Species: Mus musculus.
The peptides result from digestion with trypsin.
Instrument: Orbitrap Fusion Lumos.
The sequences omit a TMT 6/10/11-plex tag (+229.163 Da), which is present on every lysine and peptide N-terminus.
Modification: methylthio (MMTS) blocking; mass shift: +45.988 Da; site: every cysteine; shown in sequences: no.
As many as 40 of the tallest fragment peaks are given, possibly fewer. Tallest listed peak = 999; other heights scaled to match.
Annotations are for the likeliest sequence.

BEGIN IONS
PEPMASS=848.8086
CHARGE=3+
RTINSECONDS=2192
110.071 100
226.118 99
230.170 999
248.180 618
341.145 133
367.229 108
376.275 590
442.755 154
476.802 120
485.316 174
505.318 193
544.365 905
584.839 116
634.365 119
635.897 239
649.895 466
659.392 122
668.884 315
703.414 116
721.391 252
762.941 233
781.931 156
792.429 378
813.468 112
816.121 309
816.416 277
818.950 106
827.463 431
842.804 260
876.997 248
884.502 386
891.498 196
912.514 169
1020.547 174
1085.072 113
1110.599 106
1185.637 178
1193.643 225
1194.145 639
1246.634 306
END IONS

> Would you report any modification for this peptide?
No modifications to list.

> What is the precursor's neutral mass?
Subtract 1.00728 from the m/z and multiply the result by 3: 2543.404 Da.

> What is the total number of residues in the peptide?
The peptide is 16 residues long.

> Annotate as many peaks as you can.
whole tag 230.170, y1 376.275, b7++ 649.895, b10++ 827.463, y5 792.429, y9 1246.634, precursor-H2O+++ 842.804, y4 721.391, b11++ 876.997, b9++ 762.941, y6 891.498, y2 505.318, b4++ 485.316, y7 1020.547, b12++ 912.514, b4-NH3++ 476.802, y3 634.365, b15++ 1085.072, b10-NH3++ 818.950

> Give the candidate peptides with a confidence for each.
KRPEVTEPEEVASEEK
Certainty: almost certain

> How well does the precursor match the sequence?
Referenced to the computed m/z of 848.8090, the error is -0.5 ppm.